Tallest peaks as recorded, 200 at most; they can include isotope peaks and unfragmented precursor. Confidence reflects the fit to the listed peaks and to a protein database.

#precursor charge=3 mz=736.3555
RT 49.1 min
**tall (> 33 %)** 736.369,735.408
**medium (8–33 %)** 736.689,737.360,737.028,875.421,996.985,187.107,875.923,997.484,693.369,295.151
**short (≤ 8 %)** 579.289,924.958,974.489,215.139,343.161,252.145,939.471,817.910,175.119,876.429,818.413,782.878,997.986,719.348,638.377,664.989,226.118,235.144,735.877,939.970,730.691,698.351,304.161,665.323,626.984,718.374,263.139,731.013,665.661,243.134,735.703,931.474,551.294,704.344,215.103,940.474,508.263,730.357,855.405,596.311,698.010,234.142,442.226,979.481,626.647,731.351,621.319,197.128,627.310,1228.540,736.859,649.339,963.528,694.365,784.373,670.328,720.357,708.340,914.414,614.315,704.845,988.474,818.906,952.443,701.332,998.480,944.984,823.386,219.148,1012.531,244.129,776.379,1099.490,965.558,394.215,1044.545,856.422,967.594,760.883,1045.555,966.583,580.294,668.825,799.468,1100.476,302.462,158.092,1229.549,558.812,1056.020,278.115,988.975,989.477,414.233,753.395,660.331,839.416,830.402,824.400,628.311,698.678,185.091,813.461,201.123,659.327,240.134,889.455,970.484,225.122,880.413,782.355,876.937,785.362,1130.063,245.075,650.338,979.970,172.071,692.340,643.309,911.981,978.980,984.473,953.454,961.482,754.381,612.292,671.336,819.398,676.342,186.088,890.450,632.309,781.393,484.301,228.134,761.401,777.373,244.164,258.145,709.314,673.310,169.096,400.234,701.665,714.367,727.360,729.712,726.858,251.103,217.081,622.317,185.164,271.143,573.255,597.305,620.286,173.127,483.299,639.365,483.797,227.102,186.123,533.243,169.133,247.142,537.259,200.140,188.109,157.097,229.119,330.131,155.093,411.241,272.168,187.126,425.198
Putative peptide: DVDKDNLALRDEYNLEER - 99%
PTMs: none
Chemical formula: C92H147N27O36
Bonds covered: 13 of 17
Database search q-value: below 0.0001
Residues the ladder does not order: D1-V2, R10-D11, N14-E16
Interpreted peaks: y_1-NH3 158.092, y_1 175.119, a_2 187.107, a_2 iso1 188.109, b_2 215.103, y_2 304.161, b_3 330.131, internal DNL 343.161, b_5 573.255, y_9++ 612.292, y_15+++ 626.647, y_15+++ iso1 626.984, y_5-NH3 643.309, y_5 660.331, y_16+++ 664.989, y_16+++ iso1 665.323, y_16+++ iso2 665.661, y_10++ 668.825, y_11++ 704.344, y_11++ iso1 704.845, prec-H2O+++ 730.357, prec-H2O+++ iso1 730.691, y_12++ 760.883, b_7-H2O 782.355, y_13++ 817.910, y_13++ iso1 818.413, y_6 823.386, y_14++ 875.421, y_14++ iso1 875.923, y_14++ iso2 876.429, y_14++ iso3 876.937, y_15++ 939.471, y_15++ iso1 939.970, y_15++ iso2 940.474, y_7 952.443, y_7 iso1 953.454, y_16-NH3++ 988.474, y_16-NH3++ iso1 988.975, y_16-NH3++ iso2 989.477, y_16++ 996.985, y_16++ iso1 997.484, y_16++ iso2 997.986, y_16++ iso3 998.480

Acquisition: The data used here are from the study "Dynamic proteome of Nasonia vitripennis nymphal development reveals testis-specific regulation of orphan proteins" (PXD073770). The sample under study is from Nasonia vitripennis. Digestion protease: trypsin. Analysis was carried out on Q Exactive HF.